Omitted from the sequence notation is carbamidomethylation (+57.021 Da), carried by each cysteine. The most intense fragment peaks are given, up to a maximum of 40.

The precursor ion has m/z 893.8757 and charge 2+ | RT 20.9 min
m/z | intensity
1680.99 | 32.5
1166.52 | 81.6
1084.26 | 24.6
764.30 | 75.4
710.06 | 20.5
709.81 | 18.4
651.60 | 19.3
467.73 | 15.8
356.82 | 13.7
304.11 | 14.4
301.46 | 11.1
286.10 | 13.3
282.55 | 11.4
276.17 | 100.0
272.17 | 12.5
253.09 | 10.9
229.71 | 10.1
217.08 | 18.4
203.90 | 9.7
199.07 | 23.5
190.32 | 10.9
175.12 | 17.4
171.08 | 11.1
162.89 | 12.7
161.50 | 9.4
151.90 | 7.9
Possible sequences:
#1 ESSESTSTTIEDEDTR: highly likely, 90%
PTMs: none | Mass error: -1.1 ppm | Intensity explained: 57% | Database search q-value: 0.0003
Assigned peaks: [(276.17, "y_2"), (1166.52, "y_10"), (764.30, "y_6"), (199.07, "b_2-H2O"), (217.08, "b_2"), (175.12, "y_1"), (304.11, "b_3"), (286.10, "b_3-H2O")]

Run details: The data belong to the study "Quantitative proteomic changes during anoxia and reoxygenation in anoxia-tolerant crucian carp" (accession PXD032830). Sample conditions: organism: Carassius carassius. Protease used: trypsin. These spectra were measured on Q Exactive.